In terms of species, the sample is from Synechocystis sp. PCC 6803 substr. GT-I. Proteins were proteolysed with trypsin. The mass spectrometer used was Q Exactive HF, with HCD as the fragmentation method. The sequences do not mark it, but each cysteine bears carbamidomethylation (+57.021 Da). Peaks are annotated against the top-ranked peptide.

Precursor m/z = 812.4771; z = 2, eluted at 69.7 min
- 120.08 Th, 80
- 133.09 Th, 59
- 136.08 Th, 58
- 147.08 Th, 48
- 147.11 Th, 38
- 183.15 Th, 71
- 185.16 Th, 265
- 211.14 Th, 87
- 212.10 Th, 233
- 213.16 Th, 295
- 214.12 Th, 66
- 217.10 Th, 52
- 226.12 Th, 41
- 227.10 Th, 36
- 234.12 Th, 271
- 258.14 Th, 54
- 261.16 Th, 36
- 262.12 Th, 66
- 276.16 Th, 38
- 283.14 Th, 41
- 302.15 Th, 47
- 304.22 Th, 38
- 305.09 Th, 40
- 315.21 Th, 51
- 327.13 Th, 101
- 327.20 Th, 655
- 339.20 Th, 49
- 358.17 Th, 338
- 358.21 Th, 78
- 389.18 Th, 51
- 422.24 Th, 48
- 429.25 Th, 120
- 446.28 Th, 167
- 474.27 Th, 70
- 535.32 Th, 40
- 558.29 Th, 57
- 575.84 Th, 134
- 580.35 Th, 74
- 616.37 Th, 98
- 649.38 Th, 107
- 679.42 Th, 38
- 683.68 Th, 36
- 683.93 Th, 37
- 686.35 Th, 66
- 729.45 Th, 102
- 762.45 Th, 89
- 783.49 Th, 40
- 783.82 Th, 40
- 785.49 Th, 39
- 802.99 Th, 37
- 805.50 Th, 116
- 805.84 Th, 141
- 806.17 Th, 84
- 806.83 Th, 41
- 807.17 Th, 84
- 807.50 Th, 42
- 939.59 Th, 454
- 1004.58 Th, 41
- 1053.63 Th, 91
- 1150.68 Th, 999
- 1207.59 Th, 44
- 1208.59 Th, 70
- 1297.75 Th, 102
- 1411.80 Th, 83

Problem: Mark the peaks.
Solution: 147.11 = y1, 276.16 = y2, 616.37 = y5, 729.45 = y6, 939.59 = y8, 1053.63 = y9, 1150.68 = y10, 575.84 = y10++, 1297.75 = y11, 649.38 = y11++, 1411.80 = y12, 213.16 = b2, 327.20 = b3, 474.27 = b4, 258.14 = y2-H2O, 185.16 = a2, 446.28 = a4, 183.15 = int(PI-CO), 211.14 = int(PI), 212.10 = int(PN), 214.12 = int(VN), 234.12 = int(NF-CO), 262.12 = int(NF), 422.24 = int(PNPI), 535.32 = int(PNPIL), 120.08 = imm(F)

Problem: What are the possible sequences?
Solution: LVNFPNPILNLLEK
Probability: 99%

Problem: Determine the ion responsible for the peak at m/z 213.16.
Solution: m/z: 213.16 | Ion: b2 | Description: the first 2 residues (LV), charge 1+

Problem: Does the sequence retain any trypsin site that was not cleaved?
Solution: None present.